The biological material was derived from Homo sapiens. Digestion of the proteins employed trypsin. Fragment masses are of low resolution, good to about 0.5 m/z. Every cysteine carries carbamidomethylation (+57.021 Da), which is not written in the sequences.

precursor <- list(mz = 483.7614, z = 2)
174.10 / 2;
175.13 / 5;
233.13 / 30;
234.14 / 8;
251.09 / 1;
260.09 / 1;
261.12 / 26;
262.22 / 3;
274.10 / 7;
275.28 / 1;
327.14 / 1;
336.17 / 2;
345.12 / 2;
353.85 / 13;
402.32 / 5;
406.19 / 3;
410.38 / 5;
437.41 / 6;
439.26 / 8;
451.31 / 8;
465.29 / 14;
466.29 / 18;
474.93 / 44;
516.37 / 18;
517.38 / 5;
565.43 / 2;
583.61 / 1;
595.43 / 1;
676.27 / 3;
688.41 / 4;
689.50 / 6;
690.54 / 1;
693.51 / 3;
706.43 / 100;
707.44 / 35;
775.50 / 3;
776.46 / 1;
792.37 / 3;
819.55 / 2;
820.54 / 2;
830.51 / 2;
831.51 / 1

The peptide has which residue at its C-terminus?
Arginine [R].

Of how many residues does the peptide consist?
7 residues.

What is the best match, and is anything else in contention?
FLW[Trp->Kynurenin]NQVR
Certainty: 0.90
Runners-up: none

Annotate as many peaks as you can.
{"y1": 175.13, "a2": 233.13, "b2": 261.12, "y2": 274.10, "y5 2+": 353.85, "y3": 402.32, "y6 2+": 410.38, "b3": 451.31, "precursor-H2O 2+": 474.93, "y4": 516.37, "y4 13C": 517.38, "b5-NH3": 676.27, "y5-H2O": 688.41, "y5-NH3": 689.50, "y5-NH3 13C": 690.54, "b5": 693.51, "y5": 706.43, "y5 13C": 707.44, "b6-NH3": 775.50, "b6-NH3 13C": 776.46, "b6": 792.37}